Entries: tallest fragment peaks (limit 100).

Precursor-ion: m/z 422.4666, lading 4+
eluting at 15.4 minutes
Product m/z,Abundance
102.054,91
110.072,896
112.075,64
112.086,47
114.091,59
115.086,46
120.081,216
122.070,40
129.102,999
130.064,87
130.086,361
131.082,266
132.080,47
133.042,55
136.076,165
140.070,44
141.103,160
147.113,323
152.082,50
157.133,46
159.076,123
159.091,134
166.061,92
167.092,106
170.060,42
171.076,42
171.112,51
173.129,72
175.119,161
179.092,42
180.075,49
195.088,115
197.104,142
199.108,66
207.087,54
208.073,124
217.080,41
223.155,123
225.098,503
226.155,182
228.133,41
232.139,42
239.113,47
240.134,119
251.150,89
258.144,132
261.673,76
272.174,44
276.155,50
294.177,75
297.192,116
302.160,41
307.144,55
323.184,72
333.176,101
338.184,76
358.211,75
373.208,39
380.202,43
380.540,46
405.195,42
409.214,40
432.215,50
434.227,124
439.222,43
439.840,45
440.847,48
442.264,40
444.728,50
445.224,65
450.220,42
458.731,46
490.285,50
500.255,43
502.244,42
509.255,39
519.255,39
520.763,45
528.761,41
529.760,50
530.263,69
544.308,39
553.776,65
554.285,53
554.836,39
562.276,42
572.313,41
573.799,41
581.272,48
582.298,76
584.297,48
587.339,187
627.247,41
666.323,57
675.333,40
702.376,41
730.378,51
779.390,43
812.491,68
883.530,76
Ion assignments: 102.054 (imm. E) | 110.072 (imm. H) | 112.086 (imm. R-NH3) | 129.102 (y1-H2O) | 130.086 (y1-NH3) | 147.113 (y1) | 159.091 (imm. W) | 167.092 (y3^2) | 197.104 (a2) | 207.087 (b2-H2O) | 225.098 (b2) | 258.144 (y2-H2O) | 276.155 (y2) | 333.176 (y3) | 338.184 (b3) | 434.227 (y4) | 502.244 (b8^2) | 581.272 (b5) | 582.298 (y10^2) | 666.323 (y11-H2O^2) | 675.333 (y11^2)
Proposed peptide: SHLWGHERIHTGEK [confident]
PTMs: none
Molecular formula: C74H111N25O21
Residues the ladder does not order: S1-H2, H6-R8, I9-H10

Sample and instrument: The sample: run type: standard. Fragmentation type: HCD. The peptides are synthetic standards.